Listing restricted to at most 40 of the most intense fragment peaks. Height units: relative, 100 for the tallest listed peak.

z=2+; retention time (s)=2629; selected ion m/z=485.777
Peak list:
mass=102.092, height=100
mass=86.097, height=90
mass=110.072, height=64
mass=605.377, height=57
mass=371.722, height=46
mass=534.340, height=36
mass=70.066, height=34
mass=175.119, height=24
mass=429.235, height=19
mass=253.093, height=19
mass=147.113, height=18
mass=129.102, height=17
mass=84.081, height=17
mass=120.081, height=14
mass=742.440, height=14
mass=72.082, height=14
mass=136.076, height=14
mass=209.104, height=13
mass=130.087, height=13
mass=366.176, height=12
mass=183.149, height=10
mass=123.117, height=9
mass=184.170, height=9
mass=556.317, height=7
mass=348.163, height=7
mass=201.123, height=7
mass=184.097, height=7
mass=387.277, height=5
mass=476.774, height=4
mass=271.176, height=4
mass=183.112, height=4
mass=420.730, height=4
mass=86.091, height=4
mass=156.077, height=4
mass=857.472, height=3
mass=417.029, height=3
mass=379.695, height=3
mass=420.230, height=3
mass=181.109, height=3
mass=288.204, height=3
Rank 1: IDHAFVLR
Chance of being right: 99%
Molecular formula: C45H71N13O11 | Matched intensity: 63% | From protein: Lipid droplet-associated hydrolase (sturkopf, Q9W0H3) | Residues: 281-288 | Organism: Drosophila melanogaster
Annotation: 72.082 [immonium V], 86.097 [immonium L/I], 110.072 [immonium H], 120.081 [immonium F], 175.119 [y1], 181.109 [HA-CO internal], 201.123 [a2], 209.104 [HA internal], 253.093 [DH internal], 271.176 [y2-NH3], 288.204 [y2], 348.163 [b3-H2O], 366.176 [b3], 371.722 [y6++], 387.277 [y3], 420.230 [y7-H2O++], 429.235 [y7++], 476.774 [precursor-H2O++], 534.340 [y4], 605.377 [y5], 742.440 [y6], 857.472 [y7]

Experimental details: Source species: Drosophila melanogaster. The study examines how the CELF family RNA-binding protein Bruno 1 (Bru1) controls myofibril assembly, growth and maturation and a developmental splicing transition in Drosophila indirect flight muscle. Whole-proteome label-free mass spectrometry compared control (w1118) and bru1 mutant (bru1M2) flight muscle at 72 h after puparium formation and in 1-day adults, with 4 biological replicates per genotype, alongside mRNA-Seq. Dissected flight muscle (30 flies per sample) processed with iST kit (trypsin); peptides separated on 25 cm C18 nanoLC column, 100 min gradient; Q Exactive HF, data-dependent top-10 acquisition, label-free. Proteolysis was carried out with trypsin. The spectra come from Q Exactive HF, and fragmentation was by HCD.